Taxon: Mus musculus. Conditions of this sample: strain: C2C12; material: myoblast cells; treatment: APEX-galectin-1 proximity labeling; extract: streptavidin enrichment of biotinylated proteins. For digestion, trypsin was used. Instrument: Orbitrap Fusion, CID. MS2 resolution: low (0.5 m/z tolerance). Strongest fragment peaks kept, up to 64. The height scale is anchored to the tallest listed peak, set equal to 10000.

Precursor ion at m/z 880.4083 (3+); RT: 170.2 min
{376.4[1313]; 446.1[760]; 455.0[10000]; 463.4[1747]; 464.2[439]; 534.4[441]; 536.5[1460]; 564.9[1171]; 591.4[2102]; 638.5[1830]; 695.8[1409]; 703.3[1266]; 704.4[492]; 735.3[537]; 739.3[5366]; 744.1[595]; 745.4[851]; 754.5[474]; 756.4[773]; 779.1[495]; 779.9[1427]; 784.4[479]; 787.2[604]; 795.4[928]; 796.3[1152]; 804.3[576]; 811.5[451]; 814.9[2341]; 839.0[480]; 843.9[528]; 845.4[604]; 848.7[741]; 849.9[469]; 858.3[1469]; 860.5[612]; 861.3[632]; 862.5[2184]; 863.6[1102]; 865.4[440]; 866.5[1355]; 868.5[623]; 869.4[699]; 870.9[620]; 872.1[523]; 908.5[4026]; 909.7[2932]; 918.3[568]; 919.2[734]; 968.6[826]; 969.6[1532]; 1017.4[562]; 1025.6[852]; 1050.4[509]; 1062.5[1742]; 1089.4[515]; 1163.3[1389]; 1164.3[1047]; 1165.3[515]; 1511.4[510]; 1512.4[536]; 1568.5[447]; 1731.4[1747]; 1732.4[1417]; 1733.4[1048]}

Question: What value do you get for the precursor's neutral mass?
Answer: 2638.203 Da; that is (m/z − 1.00728) times 3.

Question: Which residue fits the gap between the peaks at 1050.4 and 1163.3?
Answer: Gap of 112.9 observed, consistent with residue mass 113.1 for leucine or isoleucine (L/I).

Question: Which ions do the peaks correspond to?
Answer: 376.4 is y1, 463.4 is y2, 591.4 is y3, 754.5 is y4, 811.5 is y5, 908.5 is y6, 455.0 is y6++, 536.5 is y7++, 564.9 is y8++, 638.5 is y9++, 695.8 is y10++, 739.3 is y11++, 795.4 is y12++, 861.3 is y13++, 1062.5 is y16++, 703.3 is b5, 804.3 is b6, 1050.4 is b8, 1163.3 is b9, 756.4 is b12++, 866.5 is b14++, 464.2 is y2 iso1, 704.4 is b5 iso1, 1164.3 is b9 iso1

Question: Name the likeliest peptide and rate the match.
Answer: NEC(cam)LWTDMLSNFGYPGYQSK(tmt)
P(correct): 99%

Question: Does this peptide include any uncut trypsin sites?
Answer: Missed cleavages: none.